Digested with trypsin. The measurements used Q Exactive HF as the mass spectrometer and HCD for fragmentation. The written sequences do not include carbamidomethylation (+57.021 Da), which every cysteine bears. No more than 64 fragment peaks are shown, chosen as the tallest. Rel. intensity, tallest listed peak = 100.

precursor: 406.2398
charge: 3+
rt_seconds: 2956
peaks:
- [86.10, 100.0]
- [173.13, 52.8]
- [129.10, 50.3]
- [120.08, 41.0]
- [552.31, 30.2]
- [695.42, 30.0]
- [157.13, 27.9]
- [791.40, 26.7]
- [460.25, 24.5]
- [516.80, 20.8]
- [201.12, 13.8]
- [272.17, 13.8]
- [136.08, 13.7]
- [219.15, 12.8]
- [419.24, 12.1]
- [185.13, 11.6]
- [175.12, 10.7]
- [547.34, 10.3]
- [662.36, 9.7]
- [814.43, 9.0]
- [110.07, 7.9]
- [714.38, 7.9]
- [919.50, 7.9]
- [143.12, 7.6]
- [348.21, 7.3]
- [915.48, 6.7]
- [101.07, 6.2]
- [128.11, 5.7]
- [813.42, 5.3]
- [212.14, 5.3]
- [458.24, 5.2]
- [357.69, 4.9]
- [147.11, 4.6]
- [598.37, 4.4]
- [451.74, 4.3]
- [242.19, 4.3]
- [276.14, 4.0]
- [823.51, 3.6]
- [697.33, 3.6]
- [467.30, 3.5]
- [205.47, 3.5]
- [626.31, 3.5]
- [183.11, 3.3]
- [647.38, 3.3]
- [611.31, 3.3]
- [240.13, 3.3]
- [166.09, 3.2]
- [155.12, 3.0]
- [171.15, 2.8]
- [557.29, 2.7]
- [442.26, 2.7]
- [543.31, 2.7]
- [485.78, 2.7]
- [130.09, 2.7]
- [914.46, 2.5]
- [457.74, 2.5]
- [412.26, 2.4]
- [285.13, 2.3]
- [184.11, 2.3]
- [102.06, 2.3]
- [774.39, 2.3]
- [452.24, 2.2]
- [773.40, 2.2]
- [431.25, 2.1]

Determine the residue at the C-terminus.
Arginine, i.e. R.

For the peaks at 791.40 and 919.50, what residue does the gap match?
The residue matching the gap of 128.10 is lysine (K), residue mass 128.09.

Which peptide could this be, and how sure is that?
1. LALKEDKFPR (secure, 99%)

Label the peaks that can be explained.
imm(L/I)	86.10
imm(E)	102.06
imm(F)	120.08
a2	157.13
y1	175.12
b2	185.13
internal LK	242.19
y2	272.17
y3	419.24
internal ALKE	442.26
y7-NH3++	451.74
y7++	460.25
y8++	516.80
y9-H2O++	543.31
y4	547.34
y9++	552.31
y5	662.36
y6-H2O	773.40
y6	791.40
y7	919.50

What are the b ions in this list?
b2.

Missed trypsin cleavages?
The count is 2, after K4 and K7.

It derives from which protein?
Myb-binding protein 1A (MYBBP1A, Q9BQG0), residues 274 to 283.